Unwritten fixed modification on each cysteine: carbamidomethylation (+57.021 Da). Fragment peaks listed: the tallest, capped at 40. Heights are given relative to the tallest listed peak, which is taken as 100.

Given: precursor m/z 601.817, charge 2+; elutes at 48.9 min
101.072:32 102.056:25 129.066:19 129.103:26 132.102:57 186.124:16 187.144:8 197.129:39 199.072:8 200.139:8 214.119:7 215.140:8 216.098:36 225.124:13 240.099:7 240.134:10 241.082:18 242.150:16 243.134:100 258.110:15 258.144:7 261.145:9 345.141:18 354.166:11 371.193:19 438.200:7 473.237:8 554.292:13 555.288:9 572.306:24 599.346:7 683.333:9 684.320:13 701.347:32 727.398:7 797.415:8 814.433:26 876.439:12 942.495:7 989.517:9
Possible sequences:
- TNEKVELQEL | 99%
Formula: C51H87N13O20; Matched intensity: 68%; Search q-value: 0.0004; Residues the ladder does not order: T1-N2
Assignments: 101.072 = imm(Q); 102.056 = imm(E); 132.102 = y1; 199.072 = b2-17; 216.098 = b2; 240.099 = internal QE-18; 240.134 = internal EK-18; 242.150 = internal LQ; 243.134 = y2-18; 258.110 = internal QE; 258.144 = internal EK; 261.145 = y2; 345.141 = b3; 371.193 = y3-18; 473.237 = b4; 554.292 = b5-18; 572.306 = b5; 683.333 = b6-18; 684.320 = b6-17; 701.347 = b6; 814.433 = b7; 942.495 = b8

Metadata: The sample comes from Homo sapiens. Label-free global proteomics of surgically resected meningioma tissue and non-tumor controls (dura and arachnoid mater) from individual patients, analysed by WHO grade and radiological parameters to find prognostic markers. This deposit contains a single run from a meningioma tissue sample. The sample: material: brain tumor tissue; clinical group: meningioma. Proteins were digested with trypsin. How were the spectra acquired? On Q Exactive, using HCD.